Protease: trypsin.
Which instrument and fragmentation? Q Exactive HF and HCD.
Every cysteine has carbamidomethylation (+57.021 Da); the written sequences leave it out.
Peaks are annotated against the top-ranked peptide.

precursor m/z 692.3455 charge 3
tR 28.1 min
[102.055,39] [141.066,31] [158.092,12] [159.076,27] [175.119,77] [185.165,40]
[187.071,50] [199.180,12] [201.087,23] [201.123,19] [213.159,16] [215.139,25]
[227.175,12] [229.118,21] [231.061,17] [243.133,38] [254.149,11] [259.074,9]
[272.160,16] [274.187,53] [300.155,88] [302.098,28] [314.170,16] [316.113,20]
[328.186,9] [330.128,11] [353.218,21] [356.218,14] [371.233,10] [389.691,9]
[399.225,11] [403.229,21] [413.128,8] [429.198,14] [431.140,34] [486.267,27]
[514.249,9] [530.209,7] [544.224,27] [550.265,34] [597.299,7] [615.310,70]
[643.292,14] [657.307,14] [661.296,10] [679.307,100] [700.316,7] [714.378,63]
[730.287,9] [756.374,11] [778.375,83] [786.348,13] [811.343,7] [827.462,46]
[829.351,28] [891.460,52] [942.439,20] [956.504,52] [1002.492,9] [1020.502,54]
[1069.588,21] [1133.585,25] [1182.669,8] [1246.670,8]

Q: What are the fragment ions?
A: 175.119: y(1) +R, 274.187: y(2) +V, 403.229: y(3) +E, 550.265: y(4) +M(+15.99), 679.307: y(5) +E, 778.375: y(6) +V, 389.691: y(6)(2+), 891.460: y(7) +L, 1020.502: y(8) +E, 1133.585: y(9) +L, 1246.670: y(10) +L, 1002.492: y(17)(2+), 187.071: b(2) +AD, 300.155: b(3) +L, 399.225: b(4) +V, 514.249: b(5) +D, 700.316: b(7) +DA, 829.351: b(8) +E, 942.439: b(9) +L, 158.092: y(1)-17, 486.267: y(4)-64, 615.310: y(5)-64, 661.296: y(5)-18, 714.378: y(6)-64, 827.462: y(7)-64, 956.504: y(8)-64, 1069.588: y(9)-64, 1182.669: y(10)-64, 811.343: b(8)-18, 159.076: a(2), 272.160: a(3), 185.165: int. LV-28, 199.180: int. LL-28, 201.087: int. AE, 201.123: int. DL-28, 213.159: int. LV, 215.139: int. EL-28, 227.175: int. LL, 229.118: int. DL, 231.061: int. DD, 243.133: int. EL, 302.098: int. DDA, 314.170: int. AEL, 316.113: int. DAE, 328.186: int. DLV, 330.128: int. VDD, 356.218: int. ELL, 429.198: int. DAEL, 431.140: int. DDAE, 102.055: imm(E)

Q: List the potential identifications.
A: ADLVDDAELLELVEM(+15.99)EVR, probability 99%

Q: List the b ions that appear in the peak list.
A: b2, b3, b4, b5, b7, b8 and b9.

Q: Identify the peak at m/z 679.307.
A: m/z: 679.307 | Ion: y(5) | Description: the last 5 residues (EMEVR), charge 1+